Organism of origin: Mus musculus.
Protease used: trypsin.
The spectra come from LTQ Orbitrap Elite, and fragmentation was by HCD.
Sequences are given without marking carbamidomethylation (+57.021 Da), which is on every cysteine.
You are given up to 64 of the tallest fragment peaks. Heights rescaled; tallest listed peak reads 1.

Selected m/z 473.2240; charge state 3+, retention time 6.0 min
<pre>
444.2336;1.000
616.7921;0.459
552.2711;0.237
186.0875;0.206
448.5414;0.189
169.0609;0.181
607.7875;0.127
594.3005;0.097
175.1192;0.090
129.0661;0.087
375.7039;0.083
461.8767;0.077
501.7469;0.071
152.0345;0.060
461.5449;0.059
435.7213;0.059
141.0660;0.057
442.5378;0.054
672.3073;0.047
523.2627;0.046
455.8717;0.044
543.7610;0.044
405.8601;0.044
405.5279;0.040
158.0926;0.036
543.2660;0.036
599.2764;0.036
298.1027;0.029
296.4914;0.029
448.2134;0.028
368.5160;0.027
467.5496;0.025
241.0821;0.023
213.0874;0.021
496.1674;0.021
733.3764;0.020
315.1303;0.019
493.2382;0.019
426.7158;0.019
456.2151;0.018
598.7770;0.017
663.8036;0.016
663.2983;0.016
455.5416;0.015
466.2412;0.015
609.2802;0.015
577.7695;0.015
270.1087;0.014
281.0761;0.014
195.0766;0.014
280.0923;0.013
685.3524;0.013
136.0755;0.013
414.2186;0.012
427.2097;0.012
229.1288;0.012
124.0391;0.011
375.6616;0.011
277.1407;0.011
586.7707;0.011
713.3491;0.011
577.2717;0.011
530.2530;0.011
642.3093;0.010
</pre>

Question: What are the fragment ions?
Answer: 444.2336 [y8^2]; 616.7921 [y11^2]; 552.2711 [y10^2]; 186.0875 [b2]; 169.0609 [b2-NH3]; 607.7875 [y11-H2O^2]; 594.3005 [y6]; 175.1192 [y1]; 129.0661 [internal AG]; 375.7039 [y7^2]; 501.7469 [y9^2]; 435.7213 [y8-NH3^2]; 672.3073 [y12-NH3^2]; 523.2627 [y5]; 543.7610 [y10-NH3^2]; 158.0926 [a2]; 543.2660 [y10-H2O^2]; 298.1027 [b3-NH3]; 368.5160 [y10^3]; 467.5496 [prec-NH3^3]; 733.3764 [y7-NH3]; 315.1303 [b3]; 493.2382 [y9-NH3^2]; 466.2412 [y4]; 136.0755 [immonium Y]; 229.1288 [y2-NH3]; 577.2717 [y6-NH3]

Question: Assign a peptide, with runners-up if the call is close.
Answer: GQETDHRAGGYAR
Match probability: 99%
Other contenders: none